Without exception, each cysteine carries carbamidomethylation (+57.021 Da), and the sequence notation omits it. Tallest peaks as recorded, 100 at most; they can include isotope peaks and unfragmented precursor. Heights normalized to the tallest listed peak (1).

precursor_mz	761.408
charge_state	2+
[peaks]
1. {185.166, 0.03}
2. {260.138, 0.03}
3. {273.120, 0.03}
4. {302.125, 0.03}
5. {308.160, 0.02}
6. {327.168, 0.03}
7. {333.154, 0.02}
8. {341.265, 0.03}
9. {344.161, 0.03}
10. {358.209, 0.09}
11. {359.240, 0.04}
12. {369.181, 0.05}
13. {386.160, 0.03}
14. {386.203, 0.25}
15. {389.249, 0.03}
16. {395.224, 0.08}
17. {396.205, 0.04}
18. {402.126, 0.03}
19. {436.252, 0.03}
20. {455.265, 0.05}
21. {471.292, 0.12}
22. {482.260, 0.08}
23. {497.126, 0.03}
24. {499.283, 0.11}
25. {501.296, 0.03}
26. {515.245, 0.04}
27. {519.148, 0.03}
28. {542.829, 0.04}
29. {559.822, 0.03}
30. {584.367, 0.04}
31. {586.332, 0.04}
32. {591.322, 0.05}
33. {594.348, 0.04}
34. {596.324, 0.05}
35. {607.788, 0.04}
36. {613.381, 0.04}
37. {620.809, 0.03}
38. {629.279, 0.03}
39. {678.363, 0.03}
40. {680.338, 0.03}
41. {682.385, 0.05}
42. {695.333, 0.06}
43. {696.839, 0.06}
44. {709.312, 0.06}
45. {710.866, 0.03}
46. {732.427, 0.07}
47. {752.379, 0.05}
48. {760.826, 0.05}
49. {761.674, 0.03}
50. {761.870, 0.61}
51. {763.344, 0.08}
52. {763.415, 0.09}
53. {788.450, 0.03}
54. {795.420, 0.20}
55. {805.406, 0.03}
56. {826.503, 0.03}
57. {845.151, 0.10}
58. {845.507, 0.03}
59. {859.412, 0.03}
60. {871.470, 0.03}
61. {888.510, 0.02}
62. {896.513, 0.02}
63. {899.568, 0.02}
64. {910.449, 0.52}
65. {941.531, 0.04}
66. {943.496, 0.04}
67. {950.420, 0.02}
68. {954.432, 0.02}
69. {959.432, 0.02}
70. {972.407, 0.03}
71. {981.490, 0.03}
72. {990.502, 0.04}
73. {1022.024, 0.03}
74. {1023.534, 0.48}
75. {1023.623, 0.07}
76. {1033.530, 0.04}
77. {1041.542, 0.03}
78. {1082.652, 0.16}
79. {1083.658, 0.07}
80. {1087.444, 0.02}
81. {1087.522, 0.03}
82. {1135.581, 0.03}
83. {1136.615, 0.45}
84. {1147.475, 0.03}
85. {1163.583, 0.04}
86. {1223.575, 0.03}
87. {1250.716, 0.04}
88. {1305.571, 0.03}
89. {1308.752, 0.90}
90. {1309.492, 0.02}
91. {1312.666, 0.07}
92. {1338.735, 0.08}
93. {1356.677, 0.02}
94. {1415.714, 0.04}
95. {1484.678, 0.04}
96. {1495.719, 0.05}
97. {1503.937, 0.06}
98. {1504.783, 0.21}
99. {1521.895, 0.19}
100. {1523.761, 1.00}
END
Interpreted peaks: 795.42 -> y6 | 910.45 -> y7 +D | 1023.53 -> y8 +L | 1136.62 -> y9 +L | 682.39 -> y11^2 +NI | 273.12 -> b3 +SAN | 386.20 -> b4 +I | 499.28 -> b5 +L | 369.18 -> b4-NH3 | 482.26 -> b5-NH3 | 358.21 -> a4 | 471.29 -> a5
Shortlist:
1. SANILLDKDFTAK[+86.0368]: moderate, 80%
2. SANILLDK[+86.0368]DFTAK: very low, 5%
The doubt is over which residue is modified.
Source protein: Interleukin-1 receptor-associated kinase 4 (Irak4, Q8R4K2); Position in protein: 314-326; Neutral mass: 1520.801 Da

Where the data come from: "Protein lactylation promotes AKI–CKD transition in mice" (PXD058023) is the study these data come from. This sample is of Mus musculus origin. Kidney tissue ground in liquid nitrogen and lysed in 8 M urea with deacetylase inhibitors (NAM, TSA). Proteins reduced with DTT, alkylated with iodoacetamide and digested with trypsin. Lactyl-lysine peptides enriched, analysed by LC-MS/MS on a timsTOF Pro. Conditions of this sample: material: kidney. Cleavage enzyme: trypsin. Instrument for these spectra: timsTOF Pro. Fragment peaks have been charge-reduced to 1+ wherever their charge could be determined.